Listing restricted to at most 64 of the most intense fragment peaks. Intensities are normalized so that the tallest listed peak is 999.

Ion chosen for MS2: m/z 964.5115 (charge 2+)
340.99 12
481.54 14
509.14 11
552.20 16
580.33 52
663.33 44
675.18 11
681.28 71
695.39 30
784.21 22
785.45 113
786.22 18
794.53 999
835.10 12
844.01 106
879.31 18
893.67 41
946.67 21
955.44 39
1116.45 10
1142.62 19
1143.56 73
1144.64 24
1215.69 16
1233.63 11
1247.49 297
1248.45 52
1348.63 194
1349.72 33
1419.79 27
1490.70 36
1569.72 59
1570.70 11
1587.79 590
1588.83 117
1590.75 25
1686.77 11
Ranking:
  GLAVPAATPQEVVDELYR: 0.99
Monoisotopic mass: 1927.0051 Da
Precursor error: +1.7 ppm
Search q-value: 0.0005
From protein: Tripartite tricarboxylate transporter family receptor (CLNEO_14210, A0A136WG81)
Location: 267-284
Measured neutral mass: 1927.008 Da
Matched peaks: 663.33 is b8-H2O, 681.28 is b8, 695.39 is y5, 785.45 is y14-H2O^2+, 794.53 is y6 or y14^2+, 844.01 is y15^2+, 893.67 is y7, 955.44 is prec-H2O^2+, 1215.69 is b13-H2O, 1233.63 is b13, 1247.49 is y10, 1248.45 is y10 iso1, 1348.63 is y11 or b14, 1419.79 is y12, 1490.70 is y13, 1569.72 is y14-H2O, 1587.79 is y14, 1588.83 is y14 iso1, 1590.75 is b16

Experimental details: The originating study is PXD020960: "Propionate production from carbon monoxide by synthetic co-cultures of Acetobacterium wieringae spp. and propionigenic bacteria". Species in the dataset: Acetobacterium wieringae and Anaerotignum neopropionicum DSM 3847. Conditions of this sample: strain: Acetobacterium wieringae strain JM + Anaerotignum neopropionicum DSM 3847; material: cell pellet; treatment: carbon monoxide with 20 mM acetate; medium: basal medium with 1 mM formate, 0.1 g/L yeast extract, 20 mM acetate, CO/N2/CO2 (50:30:20) headspace; time: day 15; extract: SDS lysate, in-gel trypsin digest; fraction: gel slice 3. The sample was digested using trypsin. Tandem mass spectra were obtained on LTQ Orbitrap by means of CID fragmentation. Fragments were measured at unit resolution, so match them within 0.5 m/z.